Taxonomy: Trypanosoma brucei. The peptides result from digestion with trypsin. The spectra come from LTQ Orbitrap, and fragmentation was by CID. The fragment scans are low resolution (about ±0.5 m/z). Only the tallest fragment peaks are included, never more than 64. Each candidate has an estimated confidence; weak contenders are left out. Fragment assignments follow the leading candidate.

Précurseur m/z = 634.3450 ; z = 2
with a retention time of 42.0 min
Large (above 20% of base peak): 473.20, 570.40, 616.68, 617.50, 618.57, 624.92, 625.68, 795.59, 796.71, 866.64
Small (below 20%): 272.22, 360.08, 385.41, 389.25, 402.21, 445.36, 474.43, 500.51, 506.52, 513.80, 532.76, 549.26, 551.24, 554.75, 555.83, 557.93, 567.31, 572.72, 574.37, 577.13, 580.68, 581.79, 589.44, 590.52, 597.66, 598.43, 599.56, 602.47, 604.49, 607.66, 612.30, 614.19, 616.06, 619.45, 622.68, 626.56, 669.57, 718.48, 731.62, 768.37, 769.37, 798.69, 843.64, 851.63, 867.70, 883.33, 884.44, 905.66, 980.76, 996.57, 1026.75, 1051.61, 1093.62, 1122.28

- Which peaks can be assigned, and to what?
  - 272.22: y2+ +PR
- 385.41: y3+ +I
- 500.51: y4+ +D
- 599.56: y5+ +V
- 795.59: y7+ +PV
- 866.64: y8+ +A
- 1026.75: y9+ +C[Carbamidomethyl]
- 513.80: y9++
- 402.21: b4+
- 473.20: b5+ +A
- 570.40: b6+ +P
- 669.57: b7+ +V
- 768.37: b8+ +V
- 996.57: b10+ +DI
- 1093.62: b11+ +P
- 445.36: a5+
- 625.68: precursor-H2O++
- 796.71: y7+ 13C
- 867.70: y8+ 13C

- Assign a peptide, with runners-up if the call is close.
  1) IGAC[Carbamidomethyl]APVVDIPR (confident)

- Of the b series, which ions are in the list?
  b4, b5, b6, b7, b8, b10 and b11.